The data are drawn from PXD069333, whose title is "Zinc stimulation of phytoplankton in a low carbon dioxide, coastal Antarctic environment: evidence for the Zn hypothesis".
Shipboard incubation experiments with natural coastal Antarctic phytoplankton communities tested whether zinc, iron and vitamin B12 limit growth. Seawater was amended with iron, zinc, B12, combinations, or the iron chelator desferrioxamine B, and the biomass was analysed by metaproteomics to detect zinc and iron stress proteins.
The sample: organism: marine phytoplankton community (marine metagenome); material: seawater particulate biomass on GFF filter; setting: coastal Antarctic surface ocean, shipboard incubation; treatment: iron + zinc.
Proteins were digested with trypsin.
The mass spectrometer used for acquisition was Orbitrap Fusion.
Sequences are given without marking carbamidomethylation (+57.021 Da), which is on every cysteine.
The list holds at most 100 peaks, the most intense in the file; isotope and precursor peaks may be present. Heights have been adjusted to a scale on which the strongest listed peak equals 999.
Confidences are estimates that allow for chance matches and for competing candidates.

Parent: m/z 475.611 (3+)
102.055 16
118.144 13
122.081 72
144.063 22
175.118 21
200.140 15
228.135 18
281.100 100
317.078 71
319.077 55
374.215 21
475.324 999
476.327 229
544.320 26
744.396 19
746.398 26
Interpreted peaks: 175.118: y1 +R, 374.215: y3 +AQ, 544.320: y5 +GL, 744.396: y7 +EA, 228.135: b2 +NL, 200.140: a2, 102.055: imm. E
Proposed peptides:
1) NLGVALLEAGLAQR, 90%
Mods: none | Molecular formula: C62H109N19O19 | Calculated mass: 1423.8147 Da | Share of listed intensity explained: 8% | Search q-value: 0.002 | Measured neutral mass: 1423.811 Da